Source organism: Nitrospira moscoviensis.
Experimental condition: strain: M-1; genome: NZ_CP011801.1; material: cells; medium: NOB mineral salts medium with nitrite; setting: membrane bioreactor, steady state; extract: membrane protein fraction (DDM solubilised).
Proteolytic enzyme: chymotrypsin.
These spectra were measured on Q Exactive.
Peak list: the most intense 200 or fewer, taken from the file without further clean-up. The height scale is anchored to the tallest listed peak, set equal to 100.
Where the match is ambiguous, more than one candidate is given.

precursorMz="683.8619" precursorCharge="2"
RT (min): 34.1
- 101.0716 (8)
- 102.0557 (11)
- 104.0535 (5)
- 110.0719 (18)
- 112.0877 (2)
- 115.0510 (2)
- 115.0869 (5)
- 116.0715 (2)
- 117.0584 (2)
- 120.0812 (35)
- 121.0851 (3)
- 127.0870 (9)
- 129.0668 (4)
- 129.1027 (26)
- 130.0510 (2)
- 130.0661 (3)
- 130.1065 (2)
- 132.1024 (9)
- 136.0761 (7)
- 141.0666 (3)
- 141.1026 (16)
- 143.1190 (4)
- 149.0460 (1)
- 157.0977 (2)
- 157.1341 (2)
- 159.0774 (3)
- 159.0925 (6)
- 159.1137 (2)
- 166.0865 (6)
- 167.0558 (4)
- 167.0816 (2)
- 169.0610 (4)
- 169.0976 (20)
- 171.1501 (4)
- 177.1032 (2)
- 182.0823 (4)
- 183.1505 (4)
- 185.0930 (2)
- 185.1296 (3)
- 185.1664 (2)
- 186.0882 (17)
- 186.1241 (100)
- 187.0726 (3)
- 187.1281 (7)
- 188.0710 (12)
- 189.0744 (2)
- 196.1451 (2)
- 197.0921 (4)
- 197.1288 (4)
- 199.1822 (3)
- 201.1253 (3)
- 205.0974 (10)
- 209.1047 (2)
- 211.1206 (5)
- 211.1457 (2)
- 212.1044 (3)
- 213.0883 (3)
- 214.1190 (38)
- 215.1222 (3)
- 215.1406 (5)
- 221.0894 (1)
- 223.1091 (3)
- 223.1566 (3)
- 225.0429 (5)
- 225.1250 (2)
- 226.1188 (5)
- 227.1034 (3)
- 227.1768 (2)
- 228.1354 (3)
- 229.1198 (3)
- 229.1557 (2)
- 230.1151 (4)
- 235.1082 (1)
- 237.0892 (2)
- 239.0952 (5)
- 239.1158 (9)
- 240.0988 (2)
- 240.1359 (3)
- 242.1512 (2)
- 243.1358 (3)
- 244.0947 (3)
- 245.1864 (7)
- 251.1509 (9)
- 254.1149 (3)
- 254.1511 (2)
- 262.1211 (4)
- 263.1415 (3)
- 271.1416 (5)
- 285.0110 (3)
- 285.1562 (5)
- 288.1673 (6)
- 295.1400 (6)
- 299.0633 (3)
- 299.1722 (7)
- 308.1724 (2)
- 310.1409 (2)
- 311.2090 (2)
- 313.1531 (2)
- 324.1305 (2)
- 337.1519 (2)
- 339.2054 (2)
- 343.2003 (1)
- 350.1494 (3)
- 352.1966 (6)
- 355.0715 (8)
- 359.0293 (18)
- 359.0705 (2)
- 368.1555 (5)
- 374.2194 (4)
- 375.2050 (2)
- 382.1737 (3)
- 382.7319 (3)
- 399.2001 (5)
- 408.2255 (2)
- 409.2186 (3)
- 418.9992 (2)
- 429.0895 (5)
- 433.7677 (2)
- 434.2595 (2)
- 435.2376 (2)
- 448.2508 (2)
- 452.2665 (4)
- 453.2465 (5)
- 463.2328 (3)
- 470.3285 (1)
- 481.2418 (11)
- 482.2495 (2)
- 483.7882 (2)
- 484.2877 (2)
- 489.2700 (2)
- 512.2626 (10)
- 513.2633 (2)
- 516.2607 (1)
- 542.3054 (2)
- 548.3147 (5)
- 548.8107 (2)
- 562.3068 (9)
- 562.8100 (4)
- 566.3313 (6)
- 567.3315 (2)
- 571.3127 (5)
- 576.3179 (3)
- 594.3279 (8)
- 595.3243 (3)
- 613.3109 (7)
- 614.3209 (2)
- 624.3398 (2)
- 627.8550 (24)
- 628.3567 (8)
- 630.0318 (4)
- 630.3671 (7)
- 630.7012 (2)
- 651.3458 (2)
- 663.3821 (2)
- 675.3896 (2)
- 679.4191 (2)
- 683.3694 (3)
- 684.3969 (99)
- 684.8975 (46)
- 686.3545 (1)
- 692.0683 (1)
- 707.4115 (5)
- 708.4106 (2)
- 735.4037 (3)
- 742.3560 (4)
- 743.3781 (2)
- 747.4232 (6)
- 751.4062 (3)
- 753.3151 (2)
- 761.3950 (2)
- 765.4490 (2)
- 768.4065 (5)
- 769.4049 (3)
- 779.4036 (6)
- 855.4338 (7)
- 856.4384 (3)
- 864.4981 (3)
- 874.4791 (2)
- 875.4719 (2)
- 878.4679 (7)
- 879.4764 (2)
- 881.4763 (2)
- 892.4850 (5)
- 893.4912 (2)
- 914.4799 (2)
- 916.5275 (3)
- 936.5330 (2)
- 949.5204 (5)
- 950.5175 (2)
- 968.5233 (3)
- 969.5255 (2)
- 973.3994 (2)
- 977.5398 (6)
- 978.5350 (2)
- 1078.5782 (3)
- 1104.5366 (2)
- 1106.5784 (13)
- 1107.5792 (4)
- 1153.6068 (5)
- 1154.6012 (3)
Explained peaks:
* 186.1241 = a2
* 214.1190 = b2
* 110.0719 = Imm-H
* 102.0557 = Imm-E
* 481.2418 = internal LETH
* 512.2626 = y4
* 205.0974 = y1
* 101.0716 = Imm-Q
* 855.4338 = y7
* 299.1722 = internal GQI
* 187.1281 = a2 isotope
* 613.3109 = y5
* 352.1966 = internal THL
* 159.0925 = Imm-W
* 399.2001 = b4
* 285.1562 = internal VGQ
* 271.1416 = b3
* 1153.6068 = y10
* 368.1555 = internal ETH
* 197.0921 = b2-NH3
* 262.1211 = y2
* 742.3560 = y6
* 409.2186 = internal THLG
* 350.1494 = internal ETH-H2O
* 215.1222 = b2 isotope
* 1154.6012 = y10 isotope
* 1078.5782 = y9-H2O
* 968.5233 = y8
* 856.4384 = y7 isotope
* 382.1737 = b4-NH3
* 254.1149 = b3-NH3
* 969.5255 = y8 isotope
* 513.2633 = y4 isotope
* 308.1724 = internal HLG
* 375.2050 = y3
* 482.2495 = internal LETH isotope
Rank 1: NVGQILETHLGW
Conf.: 99%
Formula: C62H95N17O18 | Theoretical neutral mass: 1365.7041 Da | Protein match: DNA-directed RNA polymerase subunit beta (rpoB, A0A0K2GAJ6) | Location: 1136-1147 | Protein's organism: Nitrospira moscoviensis | Cleavage: one end was not made by the enzyme | Order taken from the database: N1-V2